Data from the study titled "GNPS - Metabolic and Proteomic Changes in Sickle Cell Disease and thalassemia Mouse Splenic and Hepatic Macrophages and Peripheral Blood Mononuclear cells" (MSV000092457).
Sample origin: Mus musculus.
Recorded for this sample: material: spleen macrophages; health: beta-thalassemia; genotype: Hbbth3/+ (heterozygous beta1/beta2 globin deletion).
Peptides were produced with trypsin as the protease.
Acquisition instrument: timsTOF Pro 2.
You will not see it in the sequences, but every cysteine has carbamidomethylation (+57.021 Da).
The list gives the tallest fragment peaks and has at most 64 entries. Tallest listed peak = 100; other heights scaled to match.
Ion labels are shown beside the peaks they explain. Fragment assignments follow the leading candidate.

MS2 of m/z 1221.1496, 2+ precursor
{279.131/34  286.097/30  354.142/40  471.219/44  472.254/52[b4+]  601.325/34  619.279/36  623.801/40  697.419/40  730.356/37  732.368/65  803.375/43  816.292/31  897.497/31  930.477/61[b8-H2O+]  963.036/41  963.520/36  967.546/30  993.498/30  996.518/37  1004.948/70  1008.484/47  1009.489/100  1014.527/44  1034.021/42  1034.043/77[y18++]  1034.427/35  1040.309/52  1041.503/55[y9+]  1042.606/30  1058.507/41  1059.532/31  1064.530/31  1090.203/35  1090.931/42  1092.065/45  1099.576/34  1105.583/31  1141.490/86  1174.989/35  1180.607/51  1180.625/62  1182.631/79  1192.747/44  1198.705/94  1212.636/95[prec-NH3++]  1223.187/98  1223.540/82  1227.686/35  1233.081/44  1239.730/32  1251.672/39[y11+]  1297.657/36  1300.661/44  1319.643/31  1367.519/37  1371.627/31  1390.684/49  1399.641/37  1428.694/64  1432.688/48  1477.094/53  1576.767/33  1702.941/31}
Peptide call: VFQPLPHENKPLTLSSYQTNK [weak]; or RAVVASVDGEPVGPNHRALWPGR picked at isotope +1 [very weak]
Precursor neutral mass: 2440.285 Da